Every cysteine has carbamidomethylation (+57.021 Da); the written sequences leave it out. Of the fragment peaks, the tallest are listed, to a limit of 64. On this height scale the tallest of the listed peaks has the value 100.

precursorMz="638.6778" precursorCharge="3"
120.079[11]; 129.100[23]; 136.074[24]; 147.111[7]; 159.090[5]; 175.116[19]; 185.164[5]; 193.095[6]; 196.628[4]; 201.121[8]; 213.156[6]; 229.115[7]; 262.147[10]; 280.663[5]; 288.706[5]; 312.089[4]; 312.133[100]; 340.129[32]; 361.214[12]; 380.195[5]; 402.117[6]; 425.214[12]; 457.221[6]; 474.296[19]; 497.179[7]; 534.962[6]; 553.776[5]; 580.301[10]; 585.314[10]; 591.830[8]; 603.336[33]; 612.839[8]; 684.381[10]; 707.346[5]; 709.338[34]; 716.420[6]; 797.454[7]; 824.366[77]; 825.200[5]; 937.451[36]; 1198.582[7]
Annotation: 175.116 y1; 262.147 y2; 361.214 y3; 402.117 int DGND; 457.221 int DEIV; 474.296 y4; 585.314 b5; 603.336 y5; 684.381 b6; 716.420 y6; 1198.582 b11
Putative peptide: VKDEIVLDGNDIELVSR [confident]
Mods: none; Monoisotopic mass: 1913.0106 Da; Precursor error: +0.5 ppm; Explained intensity: 22%; Backbone bonds with an ion: 8 of 16; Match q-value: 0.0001; Measured neutral mass: 1913.012 Da; Order taken from the database: V1-I5, L7-D11

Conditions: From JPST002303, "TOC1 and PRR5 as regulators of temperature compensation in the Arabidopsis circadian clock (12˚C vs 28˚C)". This sample is of Arabidopsis thaliana origin. Protein digestion was performed with trypsin. Data were collected with HCD fragmentation on Orbitrap Exploris 480.